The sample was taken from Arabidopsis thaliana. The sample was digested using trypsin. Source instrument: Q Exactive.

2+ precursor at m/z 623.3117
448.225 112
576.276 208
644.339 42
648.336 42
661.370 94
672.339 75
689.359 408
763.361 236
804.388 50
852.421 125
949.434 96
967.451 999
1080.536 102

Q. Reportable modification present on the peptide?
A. No modification to report.

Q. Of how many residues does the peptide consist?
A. Number of residues: 10.

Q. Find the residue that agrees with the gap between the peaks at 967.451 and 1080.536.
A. The observed gap, 113.085, agrees with the residue mass of leucine or isoleucine (L/I), 113.084.

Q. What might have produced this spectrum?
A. GFKDQIYDIF (prob. 0.99)

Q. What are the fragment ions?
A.
b5: 576.276
a6: 661.370
b6-NH3: 672.339
b6: 689.359
b7: 852.421
b8-H2O: 949.434
b8: 967.451
b9: 1080.536

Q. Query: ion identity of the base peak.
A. The ion b8 gives the peak at m/z 967.451; it corresponds to the first 8 residues (GFKDQIYD), charge 1+.

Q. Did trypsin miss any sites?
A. The chain stayed uncut after K3, which makes 1.

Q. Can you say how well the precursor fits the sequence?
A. Calculation gives m/z 623.3111, hence an error of +0.9 ppm.

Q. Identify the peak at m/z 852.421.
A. The peak at m/z 852.421 is b7: the first 7 residues (GFKDQIY), charge 1+.